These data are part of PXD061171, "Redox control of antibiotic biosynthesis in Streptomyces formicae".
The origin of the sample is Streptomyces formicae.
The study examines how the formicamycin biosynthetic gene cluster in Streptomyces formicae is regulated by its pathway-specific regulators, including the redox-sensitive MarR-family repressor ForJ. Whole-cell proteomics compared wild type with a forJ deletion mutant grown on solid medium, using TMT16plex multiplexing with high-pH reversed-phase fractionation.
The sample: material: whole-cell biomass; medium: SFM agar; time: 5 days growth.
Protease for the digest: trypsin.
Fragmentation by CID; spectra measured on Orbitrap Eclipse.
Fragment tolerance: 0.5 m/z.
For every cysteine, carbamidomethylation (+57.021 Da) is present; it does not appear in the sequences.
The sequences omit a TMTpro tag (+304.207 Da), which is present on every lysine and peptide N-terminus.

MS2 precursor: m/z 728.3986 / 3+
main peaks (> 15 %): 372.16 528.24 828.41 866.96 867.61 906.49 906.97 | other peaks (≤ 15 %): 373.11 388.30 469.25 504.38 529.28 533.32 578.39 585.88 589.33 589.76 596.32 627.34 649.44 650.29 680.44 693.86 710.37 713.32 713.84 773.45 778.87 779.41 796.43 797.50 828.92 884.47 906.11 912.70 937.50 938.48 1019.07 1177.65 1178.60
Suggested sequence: VQAAVYAYESGLVRPGAQ (probable, 90%)
Mods: only the fixed ones; Chemical formula: C92[13C]7H156N24[15N]2O29; Calculated mass: 2182.1707 Da; Explained intensity: 49%; Bonds covered: 7 of 17; Observed mass: 2182.174 Da
Peak annotations: 372.16 -> y4, 373.11 -> y4+i, 528.24 -> y5, 529.28 -> y5+i, 627.34 -> y6, 650.29 -> b9(2+), 693.86 -> b10(2+), 713.32 -> b11-H2O(2+), 773.45 -> b5, 778.87 -> b12(2+), 828.41 -> b13(2+), 884.47 -> y9, 906.49 -> b14(2+), 1019.07 -> b17(2+)